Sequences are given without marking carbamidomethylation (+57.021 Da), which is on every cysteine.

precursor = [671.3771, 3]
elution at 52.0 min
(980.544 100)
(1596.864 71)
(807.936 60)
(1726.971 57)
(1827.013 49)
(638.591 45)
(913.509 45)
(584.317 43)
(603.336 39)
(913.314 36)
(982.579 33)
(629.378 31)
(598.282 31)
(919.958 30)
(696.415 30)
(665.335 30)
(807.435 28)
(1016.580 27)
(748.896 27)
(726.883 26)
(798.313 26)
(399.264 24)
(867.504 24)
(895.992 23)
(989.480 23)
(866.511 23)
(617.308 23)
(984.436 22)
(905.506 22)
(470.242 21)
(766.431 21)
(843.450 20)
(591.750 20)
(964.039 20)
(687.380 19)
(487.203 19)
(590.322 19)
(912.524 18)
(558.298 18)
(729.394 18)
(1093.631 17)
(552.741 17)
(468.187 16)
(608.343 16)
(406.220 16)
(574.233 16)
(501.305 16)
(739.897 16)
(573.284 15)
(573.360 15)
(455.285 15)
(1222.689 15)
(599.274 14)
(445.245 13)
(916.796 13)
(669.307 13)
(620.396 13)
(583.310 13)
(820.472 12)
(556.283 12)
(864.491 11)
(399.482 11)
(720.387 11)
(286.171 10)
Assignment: SVVLTNGTFLNGLIHIGEK
Certainty: probable, 90%
Mods: none
Elemental formula: C91H150N24O27
Precursor mass error: -0.4 ppm
Bonds covered: 8 of 18
Neutral mass: 2011.109 Da
Residues the ladder does not order: S1-V2, T5-F9, G12-L13, H15-K19
Identified fragments: 980.544 is y(9); 1596.864 is y(15)-NH3; 1726.971 is y(16); 913.509 is y(17)++; 696.415 is y(6); 807.435 is y(15)++; 399.264 is b(4); 866.511 is y(8); 1093.631 is y(10); 1222.689 is y(11)-H2O; 583.310 is y(5); 286.171 is b(3)

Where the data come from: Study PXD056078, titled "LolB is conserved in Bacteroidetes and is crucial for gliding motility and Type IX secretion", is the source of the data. Material from Flavobacterium johnsoniae was analysed. The proteins underwent trypsin digestion. Instrument of acquisition: timsTOF Pro.